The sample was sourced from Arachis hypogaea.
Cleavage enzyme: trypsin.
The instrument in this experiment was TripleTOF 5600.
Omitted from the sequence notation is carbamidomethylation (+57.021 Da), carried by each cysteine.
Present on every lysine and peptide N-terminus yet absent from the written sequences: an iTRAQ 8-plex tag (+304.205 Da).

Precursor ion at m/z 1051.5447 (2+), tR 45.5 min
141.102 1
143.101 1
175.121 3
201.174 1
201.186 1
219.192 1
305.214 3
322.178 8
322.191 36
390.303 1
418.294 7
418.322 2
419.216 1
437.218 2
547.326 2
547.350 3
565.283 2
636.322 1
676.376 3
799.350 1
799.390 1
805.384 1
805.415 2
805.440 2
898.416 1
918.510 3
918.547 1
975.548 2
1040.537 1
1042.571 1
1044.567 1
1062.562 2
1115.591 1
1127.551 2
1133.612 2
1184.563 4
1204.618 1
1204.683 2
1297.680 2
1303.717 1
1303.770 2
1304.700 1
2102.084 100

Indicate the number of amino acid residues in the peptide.
Number of residues: 17.

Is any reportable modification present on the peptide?
Yes, it is modified: deamidation on N15.

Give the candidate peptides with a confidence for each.
IEEELGSAAVYAGAN(+0.98)FR 99%

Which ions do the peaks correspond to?
y1 at 175.12; y2 at 322.19; y3 at 437.22; y5 at 565.28; y6 at 636.32; y7 at 799.39; y10 at 1040.54; y11 at 1127.55; y12 at 1184.56; y13 at 1297.68; b1 at 418.29; b2 at 547.35; b3 at 676.38; b4 at 805.42; b5 at 918.51; b6 at 975.55; b7 at 1062.56; b8 at 1133.61; b9 at 1204.62; b10 at 1303.72; b7-18 at 1044.57; b8-18 at 1115.59; a1 at 390.30; parent at 2102.08; intact tag at 305.21

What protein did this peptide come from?
phosphopyruvate hydratase (Ahy_B06g082926, A0A444YP26), residues 422 to 438.